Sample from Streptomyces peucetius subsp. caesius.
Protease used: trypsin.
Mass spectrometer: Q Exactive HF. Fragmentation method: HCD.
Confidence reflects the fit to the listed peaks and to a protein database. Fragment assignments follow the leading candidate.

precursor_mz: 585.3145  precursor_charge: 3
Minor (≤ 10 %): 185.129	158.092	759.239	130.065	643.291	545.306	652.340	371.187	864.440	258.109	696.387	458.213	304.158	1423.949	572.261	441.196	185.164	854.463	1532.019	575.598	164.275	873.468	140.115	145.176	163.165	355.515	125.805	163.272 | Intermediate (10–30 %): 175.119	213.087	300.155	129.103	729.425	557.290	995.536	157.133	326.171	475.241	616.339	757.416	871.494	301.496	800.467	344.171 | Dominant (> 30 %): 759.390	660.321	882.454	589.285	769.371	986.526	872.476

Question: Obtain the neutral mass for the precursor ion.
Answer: With 1.00728 as the proton mass, (m/z − 1.00728) × 3 = 1752.922 Da.

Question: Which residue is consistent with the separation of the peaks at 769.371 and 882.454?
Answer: Taking the difference yields 113.083, in agreement with leucine or isoleucine (L/I), residue mass 113.084.

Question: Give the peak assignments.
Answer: y1 +R at 175.119, y3 +NW at 475.241, y4 +N at 589.285, y5 +A at 660.321, y6 +V at 759.390, y7 +I at 872.476, b5 at 557.290, b7 +PD at 769.371, b8 +I at 882.454, b9 +I at 995.536, y1-NH3 at 158.092, y2-NH3 at 344.171, y3-NH3 at 458.213, y4-NH3 at 572.261, y5-NH3 at 643.291, b8-H2O at 864.440, a8 at 854.463, internal-DP at 213.087, internal-PDI at 326.171, internal-DPDI at 441.196

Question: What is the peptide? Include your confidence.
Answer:
1. LKEADPDIIVANNWR - very high
Probably mixed in: ALDAALAQIER, 2+, precursor 585.83. Ions: b2 at 185.129, b3 at 300.155, y4 at 545.306, y5 at 616.339, y6 at 729.425, y8 at 871.494, y9 at 986.526